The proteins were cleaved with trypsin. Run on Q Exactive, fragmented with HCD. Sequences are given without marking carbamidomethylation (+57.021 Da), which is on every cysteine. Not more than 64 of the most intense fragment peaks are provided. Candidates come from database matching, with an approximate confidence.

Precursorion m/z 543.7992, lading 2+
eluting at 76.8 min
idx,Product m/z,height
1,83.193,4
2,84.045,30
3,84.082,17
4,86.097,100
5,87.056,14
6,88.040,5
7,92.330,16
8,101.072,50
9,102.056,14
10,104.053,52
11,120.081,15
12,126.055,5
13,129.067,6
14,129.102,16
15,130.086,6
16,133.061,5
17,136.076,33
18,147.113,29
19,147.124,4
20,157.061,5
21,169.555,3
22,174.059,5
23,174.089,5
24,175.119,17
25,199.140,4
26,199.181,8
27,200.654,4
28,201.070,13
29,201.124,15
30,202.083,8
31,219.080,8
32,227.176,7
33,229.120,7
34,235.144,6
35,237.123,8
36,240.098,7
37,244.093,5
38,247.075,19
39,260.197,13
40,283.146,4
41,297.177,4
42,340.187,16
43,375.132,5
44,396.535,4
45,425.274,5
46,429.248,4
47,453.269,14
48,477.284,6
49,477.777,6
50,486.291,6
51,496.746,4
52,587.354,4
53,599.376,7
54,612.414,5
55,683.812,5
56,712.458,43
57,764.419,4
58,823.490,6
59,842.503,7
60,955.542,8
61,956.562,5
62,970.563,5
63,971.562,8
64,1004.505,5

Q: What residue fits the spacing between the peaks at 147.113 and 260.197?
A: For a gap of 113.084, the match is leucine or isoleucine (L/I), with residue mass 113.084.

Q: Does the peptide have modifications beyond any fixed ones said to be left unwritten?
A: The answer is no.

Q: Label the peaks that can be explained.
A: 147.113 -> y1 +K; 260.197 -> y2 +L; 712.458 -> y6; 955.542 -> y8 +DQ; 247.075 -> b2 +MD; 375.132 -> b3 +Q; 129.102 -> y1-H2O; 130.086 -> y1-NH3; 823.490 -> y7-NH3; 219.080 -> a2; 340.187 -> int(PEL); 453.269 -> int(PELI); 84.045 -> imm E-H2O; 84.082 -> imm K-NH3; 86.097 -> imm L/I; 88.040 -> imm D; 101.072 -> imm Q; 102.056 -> imm E; 104.053 -> imm M

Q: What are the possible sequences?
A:
#1 MDQPELILK, probability 0.99

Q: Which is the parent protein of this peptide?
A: S-adenosyl-L-methionine-dependent tRNA 4-demethylwyosine synthase TYW1 (Tyw1, Q8BJM7), residues 428 to 436.